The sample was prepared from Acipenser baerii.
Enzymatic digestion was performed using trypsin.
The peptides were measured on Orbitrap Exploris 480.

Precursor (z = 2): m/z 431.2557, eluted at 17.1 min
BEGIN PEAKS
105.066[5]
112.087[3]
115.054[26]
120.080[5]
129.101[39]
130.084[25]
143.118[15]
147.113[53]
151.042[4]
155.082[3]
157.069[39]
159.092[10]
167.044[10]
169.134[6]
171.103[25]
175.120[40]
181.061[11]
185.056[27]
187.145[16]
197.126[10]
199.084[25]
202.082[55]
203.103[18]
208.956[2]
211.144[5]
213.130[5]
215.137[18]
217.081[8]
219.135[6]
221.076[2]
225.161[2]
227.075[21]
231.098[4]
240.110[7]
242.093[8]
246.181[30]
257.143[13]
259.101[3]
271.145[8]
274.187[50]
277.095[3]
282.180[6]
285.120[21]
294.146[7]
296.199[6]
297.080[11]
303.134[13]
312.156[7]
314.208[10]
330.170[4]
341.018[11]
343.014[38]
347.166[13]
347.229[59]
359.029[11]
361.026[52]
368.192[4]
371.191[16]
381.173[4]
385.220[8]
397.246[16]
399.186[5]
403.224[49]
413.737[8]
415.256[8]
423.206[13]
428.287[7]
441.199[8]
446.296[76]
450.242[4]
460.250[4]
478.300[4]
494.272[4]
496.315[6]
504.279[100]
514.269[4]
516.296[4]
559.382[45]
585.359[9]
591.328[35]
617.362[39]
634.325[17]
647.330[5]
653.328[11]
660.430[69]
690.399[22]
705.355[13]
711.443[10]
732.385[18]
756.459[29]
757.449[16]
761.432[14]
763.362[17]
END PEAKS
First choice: SNTLVTVK - high
Elemental formula: C37H68N10O13 | Calculated mass: 860.4967 Da | Precursor mass error: +0.1 ppm | From protein: ZP domain-containing protein (AOXY_G38735, A0AAD8CCW3) | Residues: 928-935 | Observed mass: 860.497 Da | Order taken from the database: S1-N2
Identified fragments:
147.11,y(1) +K
246.18,y(2) +V
347.23,y(3) +T
446.30,y(4) +V
559.38,y(5) +L
660.43,y(6) +T
202.08,b(2) +SN
303.13,b(3) +T
129.10,y(1)-H2O
130.08,y(1)-NH3
428.29,y(4)-H2O
215.14,y(4)-NH3++
756.46,y(7)-H2O
757.45,y(7)-NH3
185.06,b(2)-NH3
285.12,b(3)-H2O
399.19,b(4)-NH3
296.20,TLV-H2O internal
314.21,TLV internal
415.26,TLVT internal